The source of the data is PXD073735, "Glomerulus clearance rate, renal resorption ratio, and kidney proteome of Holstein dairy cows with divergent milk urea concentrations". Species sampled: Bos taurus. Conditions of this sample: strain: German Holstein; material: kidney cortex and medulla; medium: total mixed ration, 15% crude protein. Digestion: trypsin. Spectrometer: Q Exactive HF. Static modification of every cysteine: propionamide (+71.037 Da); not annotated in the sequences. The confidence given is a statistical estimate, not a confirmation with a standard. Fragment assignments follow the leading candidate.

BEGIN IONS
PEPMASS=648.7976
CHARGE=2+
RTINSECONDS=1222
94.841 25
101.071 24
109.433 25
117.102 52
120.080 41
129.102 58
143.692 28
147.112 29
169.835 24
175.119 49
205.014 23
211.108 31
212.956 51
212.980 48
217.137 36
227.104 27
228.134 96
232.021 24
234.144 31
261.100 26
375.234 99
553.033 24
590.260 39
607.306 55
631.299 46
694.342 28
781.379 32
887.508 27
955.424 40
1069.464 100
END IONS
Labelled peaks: 147.112 (y1) | 234.144 (y2) | 607.306 (y5) | 694.342 (y6) | 781.379 (y7) | 955.424 (y8) | 1069.464 (y9) | 228.134 (b2) | 129.102 (y1-H2O) | 590.260 (y10-H2O++) | 211.108 (b2-NH3) | 227.104 (internal PE) | 101.071 (Imm-Q) | 120.080 (Imm-F)
Rank 1: VQNCSSPEFSK (confidence 99%)
Modifications: only the fixed ones
Chemical formula: C54H85N15O20S
Calculated monoisotopic mass: 1295.5816 Da
Bonds covered: 7 of 10
Protein's organism: Bos taurus
Order taken from the database: V1-Q2, P7-F9